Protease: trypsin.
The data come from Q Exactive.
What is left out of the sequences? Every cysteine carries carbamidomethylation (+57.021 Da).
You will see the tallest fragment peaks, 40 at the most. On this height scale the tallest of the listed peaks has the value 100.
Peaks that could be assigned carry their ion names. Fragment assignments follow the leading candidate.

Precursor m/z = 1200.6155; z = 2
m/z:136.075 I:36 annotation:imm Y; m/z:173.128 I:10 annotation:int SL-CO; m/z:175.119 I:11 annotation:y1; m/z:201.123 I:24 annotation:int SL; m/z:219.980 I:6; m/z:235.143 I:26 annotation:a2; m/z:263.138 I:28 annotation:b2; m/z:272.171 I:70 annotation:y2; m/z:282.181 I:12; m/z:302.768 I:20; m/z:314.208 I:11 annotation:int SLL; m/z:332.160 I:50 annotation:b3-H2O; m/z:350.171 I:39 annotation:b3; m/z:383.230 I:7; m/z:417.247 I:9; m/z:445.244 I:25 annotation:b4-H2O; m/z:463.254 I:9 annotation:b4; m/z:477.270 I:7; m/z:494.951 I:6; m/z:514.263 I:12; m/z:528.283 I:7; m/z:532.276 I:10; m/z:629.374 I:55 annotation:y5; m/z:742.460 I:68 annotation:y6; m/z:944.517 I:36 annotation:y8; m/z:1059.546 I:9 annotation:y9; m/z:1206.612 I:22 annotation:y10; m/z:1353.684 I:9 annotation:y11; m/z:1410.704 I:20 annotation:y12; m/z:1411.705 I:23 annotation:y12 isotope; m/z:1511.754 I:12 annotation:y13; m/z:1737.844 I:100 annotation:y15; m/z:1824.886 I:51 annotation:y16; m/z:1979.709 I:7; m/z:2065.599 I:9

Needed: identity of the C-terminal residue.
Arginine [R].

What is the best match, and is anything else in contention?
YVSLLSPETGFFDSDLPFIPR (confident)

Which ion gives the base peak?
m/z 1737.844 is labelled y15, which refers to the last 15 residues (PETGFFDSDLPFIPR), charge 1+.

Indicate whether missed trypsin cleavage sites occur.
No missed cleavages.